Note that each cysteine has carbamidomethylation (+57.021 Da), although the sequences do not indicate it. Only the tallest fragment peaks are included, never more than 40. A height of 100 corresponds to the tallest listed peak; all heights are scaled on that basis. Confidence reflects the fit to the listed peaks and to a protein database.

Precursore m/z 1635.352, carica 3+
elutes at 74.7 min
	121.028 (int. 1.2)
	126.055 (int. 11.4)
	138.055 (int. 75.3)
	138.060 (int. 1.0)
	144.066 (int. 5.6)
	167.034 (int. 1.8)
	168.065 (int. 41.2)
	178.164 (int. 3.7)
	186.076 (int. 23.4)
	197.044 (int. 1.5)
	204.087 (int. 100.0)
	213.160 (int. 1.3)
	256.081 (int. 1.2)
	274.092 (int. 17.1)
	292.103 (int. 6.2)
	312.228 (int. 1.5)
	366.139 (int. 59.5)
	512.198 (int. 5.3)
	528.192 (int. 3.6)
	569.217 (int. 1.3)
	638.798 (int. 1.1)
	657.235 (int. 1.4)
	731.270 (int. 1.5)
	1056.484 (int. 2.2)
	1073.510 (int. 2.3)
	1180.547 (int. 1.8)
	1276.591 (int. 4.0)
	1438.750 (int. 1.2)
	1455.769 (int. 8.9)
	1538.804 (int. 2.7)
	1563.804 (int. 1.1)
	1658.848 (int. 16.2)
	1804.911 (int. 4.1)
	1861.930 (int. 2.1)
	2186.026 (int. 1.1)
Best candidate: VLVAPPSEEANTTK with an N-glycan of about 3447 Da, composition not settled, taking the precursor as the M+1 isotope peak
Probability correct: 90%
Neutral mass: 4903.034 Da
Ion assignments:
	121.028 (int. 1.2) <?>
	126.055 (int. 11.4) <?>
	138.055 (int. 75.3) <HexNAc fragment oxonium>
	138.060 (int. 1.0) <?>
	144.066 (int. 5.6) <HexNAc fragment oxonium>
	167.034 (int. 1.8) <?>
	168.065 (int. 41.2) <HexNAc-2H2O oxonium>
	178.164 (int. 3.7) <?>
	186.076 (int. 23.4) <HexNAc-H2O oxonium>
	197.044 (int. 1.5) <?>
	204.087 (int. 100.0) <HexNAc oxonium>
	213.160 (int. 1.3) <b2>
	256.081 (int. 1.2) <?>
	274.092 (int. 17.1) <NeuAc-H2O oxonium>
	292.103 (int. 6.2) <NeuAc oxonium>
	312.228 (int. 1.5) <b3>
	366.139 (int. 59.5) <HexHexNAc oxonium>
	512.198 (int. 5.3) <HexHexNAcFuc oxonium>
	528.192 (int. 3.6) <Hex2HexNAc oxonium>
	569.217 (int. 1.3) <?>
	638.798 (int. 1.1) <?>
	657.235 (int. 1.4) <HexHexNAcNeuAc oxonium>
	731.270 (int. 1.5) <?>
	1056.484 (int. 2.2) <y10-NH3>
	1073.510 (int. 2.3) <y10>
	1180.547 (int. 1.8) <?>
	1276.591 (int. 4.0) <?>
	1438.750 (int. 1.2) <?>
	1455.769 (int. 8.9) <Y0>
	1538.804 (int. 2.7) <?>
	1563.804 (int. 1.1) <?>
	1658.848 (int. 16.2) <Y1>
	1804.911 (int. 4.1) <Y1+Fuc>
	1861.930 (int. 2.1) <Y2>
	2186.026 (int. 1.1) <Y4>

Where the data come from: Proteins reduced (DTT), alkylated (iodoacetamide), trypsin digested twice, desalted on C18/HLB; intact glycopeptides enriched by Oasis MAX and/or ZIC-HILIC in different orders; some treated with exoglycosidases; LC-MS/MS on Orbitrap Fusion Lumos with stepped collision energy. Sample details: organism: Mus musculus; material: brain; treatment: untreated; extract: C18 desalting, MAX then HILIC glycopeptide enrichment. The proteins were cleaved with trypsin. Tandem mass spectra were obtained on Orbitrap Fusion Lumos by means of HCD fragmentation.